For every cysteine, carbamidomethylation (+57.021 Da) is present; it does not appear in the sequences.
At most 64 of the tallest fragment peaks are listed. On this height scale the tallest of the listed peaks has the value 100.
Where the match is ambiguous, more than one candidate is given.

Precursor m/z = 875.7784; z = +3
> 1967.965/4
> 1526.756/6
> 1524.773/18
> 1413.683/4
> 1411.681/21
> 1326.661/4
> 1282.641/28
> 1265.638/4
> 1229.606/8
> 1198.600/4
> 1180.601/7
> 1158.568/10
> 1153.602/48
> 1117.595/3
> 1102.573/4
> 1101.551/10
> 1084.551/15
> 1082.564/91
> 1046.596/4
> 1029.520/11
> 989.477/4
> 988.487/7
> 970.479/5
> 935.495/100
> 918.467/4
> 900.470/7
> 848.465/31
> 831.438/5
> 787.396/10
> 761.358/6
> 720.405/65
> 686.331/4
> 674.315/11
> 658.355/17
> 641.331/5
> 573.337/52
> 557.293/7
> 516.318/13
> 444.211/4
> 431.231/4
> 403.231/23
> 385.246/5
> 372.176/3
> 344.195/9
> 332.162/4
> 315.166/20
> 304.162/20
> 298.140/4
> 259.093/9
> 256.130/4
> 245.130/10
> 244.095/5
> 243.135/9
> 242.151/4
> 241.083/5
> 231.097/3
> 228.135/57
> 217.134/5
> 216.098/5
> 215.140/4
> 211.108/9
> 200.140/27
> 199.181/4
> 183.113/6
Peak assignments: {"304.162": "y2", "403.231": "y3", "516.318": "y4", "573.337": "y5", "720.405": "y6", "848.465": "y7", "935.495": "y8", "1082.564": "y9", "1153.602": "y10", "1282.641": "y11", "1411.681": "y12", "1524.773": "y13", "1967.965": "y17", "228.135": "b2", "315.166": "b3", "658.355": "b6", "1101.551": "b10", "831.438": "y7-NH3", "918.467": "y8-NH3", "211.108": "b2-NH3", "298.140": "b3-NH3", "641.331": "b6-NH3", "1326.661": "b12-NH3", "200.140": "a2", "215.140": "internal EL-CO", "216.098": "internal SQ", "217.134": "internal PF-CO", "231.097": "internal EE-CO", "241.083": "internal EE-H2O", "243.135": "internal EL", "244.095": "internal NE", "245.130": "internal PF", "259.093": "internal EE", "332.162": "internal SPF", "344.195": "internal PFV", "372.176": "internal LEE", "431.231": "internal SPFV", "444.211": "internal SNEL", "674.315": "internal PFVSNE"}
What it could be:
1) NLSPFVSNELLEEAFSQFGLVER: 99%
Formula: C119H181N29O38
Error: +0.4 ppm
Backbone bonds with an ion: 15 of 22
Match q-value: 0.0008
Protein match: Splicing factor, proline- and glutamine-rich (sfpq, A0A8M1PEX4)
Protein positions: 319-341
Species: Danio rerio
Neutral mass: 2624.313 Da

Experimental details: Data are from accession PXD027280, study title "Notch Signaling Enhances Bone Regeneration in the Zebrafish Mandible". Species of origin: Danio rerio. Experimental condition: material: regenerating mandible tissue. The digest was prepared with trypsin. Mass spectrometer: Q Exactive HF. Fragments with a clear isotope pattern were recalculated as singly charged ions.